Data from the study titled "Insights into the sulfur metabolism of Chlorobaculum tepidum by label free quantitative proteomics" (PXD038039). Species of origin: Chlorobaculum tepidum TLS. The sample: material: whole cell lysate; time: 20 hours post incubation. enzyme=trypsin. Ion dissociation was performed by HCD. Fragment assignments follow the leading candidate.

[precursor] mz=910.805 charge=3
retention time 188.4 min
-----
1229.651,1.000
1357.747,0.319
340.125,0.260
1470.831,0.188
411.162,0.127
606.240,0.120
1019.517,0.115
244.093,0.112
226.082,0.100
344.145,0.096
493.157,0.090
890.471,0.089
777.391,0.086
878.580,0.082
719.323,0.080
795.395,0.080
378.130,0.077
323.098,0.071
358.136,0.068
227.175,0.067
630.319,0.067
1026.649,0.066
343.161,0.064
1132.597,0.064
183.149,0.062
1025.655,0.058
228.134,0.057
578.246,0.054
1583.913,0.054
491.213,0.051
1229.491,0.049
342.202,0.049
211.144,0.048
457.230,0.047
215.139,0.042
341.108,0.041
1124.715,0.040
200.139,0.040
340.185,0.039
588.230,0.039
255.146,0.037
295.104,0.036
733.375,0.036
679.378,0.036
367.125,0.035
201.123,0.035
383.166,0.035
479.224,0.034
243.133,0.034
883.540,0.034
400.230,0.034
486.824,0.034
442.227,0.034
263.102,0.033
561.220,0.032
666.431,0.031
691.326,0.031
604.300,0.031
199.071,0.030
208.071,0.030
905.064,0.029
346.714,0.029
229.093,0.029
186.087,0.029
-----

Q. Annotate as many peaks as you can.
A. y3 +QPR = 400.23 | y5 +TE = 630.32 | y6 +F = 777.39 | y7 +L = 890.47 | y8 +E = 1019.52 | y9 +I = 1132.60 | y10 +P = 1229.65 | y11 +K = 1357.75 | y11^2 = 679.38 | y12 +I = 1470.83 | y13 +L = 1583.91 | b2 +EN = 244.09 | b3 +N = 358.14 | y2-17 = 255.15 | b2-18 = 226.08 | b3-18 = 340.13 | b3-17 = 341.11 | b4-18 = 411.16 | int. PI-28 = 183.15 | int. NA = 186.09 | int. PI = 211.14 | int. IE-28 = 215.14 | int. LL = 227.18 | int. NN = 229.09 | int. IE = 243.13 | int. DF = 263.10 | int. PIE = 340.19 | int. DLL = 342.20 | int. DDL = 344.15 | int. DFD = 378.13 | int. DDLL = 457.23 | int. LDFD = 491.21 | int. DFDD = 493.16

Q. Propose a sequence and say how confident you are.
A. ENNALDFDDLLIKPIELFTEQPR
ID confidence: confident

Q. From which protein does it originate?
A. DNA 3'-5' helicase (uvrD, Q8KFI3), residues 194 to 216.

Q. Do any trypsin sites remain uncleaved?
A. None.

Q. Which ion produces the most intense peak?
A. That peak, m/z 1229.651, is y10: the last 10 residues (PIELFTEQPR), charge 1+.